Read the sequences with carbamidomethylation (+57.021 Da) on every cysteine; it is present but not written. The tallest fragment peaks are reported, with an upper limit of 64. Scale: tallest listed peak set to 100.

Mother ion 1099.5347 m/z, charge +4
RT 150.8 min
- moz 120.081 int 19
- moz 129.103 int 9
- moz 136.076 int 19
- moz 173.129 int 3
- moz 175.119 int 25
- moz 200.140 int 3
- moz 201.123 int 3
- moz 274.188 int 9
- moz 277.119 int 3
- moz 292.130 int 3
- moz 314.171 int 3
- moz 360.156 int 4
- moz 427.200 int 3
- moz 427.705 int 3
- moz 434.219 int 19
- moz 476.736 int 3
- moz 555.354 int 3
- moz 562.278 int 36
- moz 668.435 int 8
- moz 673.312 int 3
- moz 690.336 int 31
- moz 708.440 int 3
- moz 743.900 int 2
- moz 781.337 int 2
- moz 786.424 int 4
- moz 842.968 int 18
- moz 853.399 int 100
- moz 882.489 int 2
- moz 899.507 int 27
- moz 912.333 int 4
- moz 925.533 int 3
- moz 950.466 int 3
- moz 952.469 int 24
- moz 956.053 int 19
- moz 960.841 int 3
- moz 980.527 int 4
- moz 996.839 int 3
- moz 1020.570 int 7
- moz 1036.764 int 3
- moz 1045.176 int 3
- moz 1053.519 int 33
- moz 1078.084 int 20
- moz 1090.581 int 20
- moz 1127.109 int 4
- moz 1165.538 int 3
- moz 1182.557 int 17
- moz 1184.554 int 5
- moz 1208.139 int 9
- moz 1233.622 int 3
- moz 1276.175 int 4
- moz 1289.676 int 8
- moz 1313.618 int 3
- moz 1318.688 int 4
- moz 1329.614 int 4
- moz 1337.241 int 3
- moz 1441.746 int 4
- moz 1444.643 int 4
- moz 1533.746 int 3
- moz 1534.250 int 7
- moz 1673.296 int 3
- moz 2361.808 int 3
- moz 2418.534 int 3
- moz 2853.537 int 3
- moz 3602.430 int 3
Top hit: AKIELLGSYDPQKQLIIEDPYYGNDSDFETVYQQCVR - high
Elemental formula: C196H296N48O65S; Intensity explained: 85%; Bond coverage: 23 of 36; Protein's organism: Homo sapiens; Observed mass: 4394.110 Da
What each peak is:
* 175.119 = y_1
* 274.188 = y_2
* 434.219 = y_3
* 562.278 = y_4
* 690.336 = y_5
* 853.399 = y_6
* 427.200 = y_6(2+)
* 952.469 = y_7
* 476.736 = y_7(2+)
* 1053.519 = y_8
* 1182.557 = y_9
* 1329.614 = y_10
* 1444.643 = y_11
* 200.140 = b_2
* 555.354 = b_5
* 668.435 = b_6
* 1090.581 = b_10
* 786.424 = b_14(2+)
* 842.968 = b_15(2+)
* 899.507 = b_16(2+)
* 956.053 = b_17(2+)
* 1020.570 = b_18(2+)
* 1078.084 = b_19(2+)
* 1208.139 = b_21(2+)
* 1289.676 = b_22(2+)
* 1533.746 = b_27(2+)
* 673.312 = y_5-NH3
* 1165.538 = y_9-NH3
* 173.129 = internal-TV-CO
* 201.123 = internal-TV
* 277.119 = internal-FE
* 292.130 = internal-YQ
* 708.440 = internal-PQKQLI
* 120.081 = imm. F
* 136.076 = imm. Y
* 1534.250 = b_27(2+) iso1

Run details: Taxonomy: Homo sapiens. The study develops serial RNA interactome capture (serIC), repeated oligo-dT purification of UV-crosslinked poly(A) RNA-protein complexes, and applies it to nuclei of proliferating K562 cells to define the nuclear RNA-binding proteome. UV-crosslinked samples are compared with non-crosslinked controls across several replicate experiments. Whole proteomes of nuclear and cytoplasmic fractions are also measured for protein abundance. Experimental condition: strain: K562; material: cytoplasmic fraction; extract: total protein; method: nanoLC-MS/MS Q Exactive Plus, data-dependent. The digest was prepared with trypsin. Ions fragmented via HCD.